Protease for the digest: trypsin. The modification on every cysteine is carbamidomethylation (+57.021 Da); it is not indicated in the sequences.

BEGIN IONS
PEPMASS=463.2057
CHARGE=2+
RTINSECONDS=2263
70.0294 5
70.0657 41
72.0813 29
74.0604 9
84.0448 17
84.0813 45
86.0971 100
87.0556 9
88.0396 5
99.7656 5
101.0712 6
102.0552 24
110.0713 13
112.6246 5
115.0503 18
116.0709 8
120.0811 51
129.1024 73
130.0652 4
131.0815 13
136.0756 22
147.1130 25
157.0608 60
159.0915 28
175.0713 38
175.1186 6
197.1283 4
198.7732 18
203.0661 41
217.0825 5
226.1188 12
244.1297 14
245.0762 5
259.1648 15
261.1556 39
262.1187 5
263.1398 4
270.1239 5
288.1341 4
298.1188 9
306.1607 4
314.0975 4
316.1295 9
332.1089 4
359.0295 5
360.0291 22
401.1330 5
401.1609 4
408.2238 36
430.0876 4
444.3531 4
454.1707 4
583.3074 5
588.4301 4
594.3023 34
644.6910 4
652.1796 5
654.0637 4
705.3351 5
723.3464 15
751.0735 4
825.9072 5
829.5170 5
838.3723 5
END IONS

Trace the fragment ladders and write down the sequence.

Precursor neutral mass is 924.397 Da (m/z 463.2057, charge state 2+).

y series, C-terminal residue first, counted from water plus a proton (19.018):
y1 147.1130: +128.0952 = K
y2 261.1556: +114.0426 = N
y3 408.2238: +147.0682 = F
y4 594.3023: +186.0785 = W
y5 723.3464: +129.0441 = E
y6 838.3723: +115.0259 = D
Gap from the last y ion to MH+: 87.03 = S

b fragments, read from the N-terminus, starting with one proton (1.007):
b2 203.0661: +202.0588 = a gap that may be A + M, or D + S (this step gives no order)
b3 332.1089: +129.0428 = E

SDEWFNK matches; calculated mass 924.398 Da.

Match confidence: confident
Peak identities: 84.0448 is imm. E-H2O; 84.0813 is imm. K-NH3; 87.0556 is imm. N; 88.0396 is imm. D; 102.0552 is imm. E; 120.0811 is imm. F; 129.1024 is y1-H2O; 147.1130 is y1; 159.0915 is imm. W; 175.0713 is a2; 203.0661 is b2; 244.1297 is y2-NH3; 261.1556 is y2; 314.0975 is b3-H2O; 332.1089 is b3; 408.2238 is y3; 594.3023 is y4; 705.3351 is y5-H2O; 723.3464 is y5; 838.3723 is y6